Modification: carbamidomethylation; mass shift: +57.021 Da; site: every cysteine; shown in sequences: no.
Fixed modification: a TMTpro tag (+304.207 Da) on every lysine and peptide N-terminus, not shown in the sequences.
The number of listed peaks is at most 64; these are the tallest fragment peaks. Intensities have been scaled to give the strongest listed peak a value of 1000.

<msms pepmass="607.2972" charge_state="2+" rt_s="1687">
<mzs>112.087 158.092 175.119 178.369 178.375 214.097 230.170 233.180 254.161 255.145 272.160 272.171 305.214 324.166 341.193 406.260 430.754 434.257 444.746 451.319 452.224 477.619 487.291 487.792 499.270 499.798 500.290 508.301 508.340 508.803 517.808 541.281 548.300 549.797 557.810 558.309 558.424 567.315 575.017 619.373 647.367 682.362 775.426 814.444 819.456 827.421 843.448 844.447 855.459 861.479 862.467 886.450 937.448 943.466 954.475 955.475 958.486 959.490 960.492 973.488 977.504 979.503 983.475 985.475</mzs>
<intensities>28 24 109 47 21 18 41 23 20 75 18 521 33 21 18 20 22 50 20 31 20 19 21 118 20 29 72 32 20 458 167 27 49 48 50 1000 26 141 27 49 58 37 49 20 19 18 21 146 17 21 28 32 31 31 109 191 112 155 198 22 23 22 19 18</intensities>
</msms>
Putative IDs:
  ENVQS[Phospho]PR | 99%
Explained peaks:
- 175.119: y1
- 272.171: y2
- 434.257: b1
- 548.300: b2
- 647.367: b3
- 775.426: b4
- 158.092: y1-NH3
- 254.161: y2-H2O
- 255.145: y2-NH3
- 341.193: y3-H3PO4
- 682.362: y6-H3PO4
- 844.447: b5-H3PO4
- 406.260: a1
- 619.373: a3
- 558.309: p-H3PO4^2
- 112.087: imm. R-NH3
- 305.214: tag ion

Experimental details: Organism(s): Mus musculus. Recorded for this sample: material: pancreas tissue; extract: phosphopeptide enrichment (Fe-NTA). enzyme=trypsin. These are HCD spectra acquired on Orbitrap Fusion Lumos.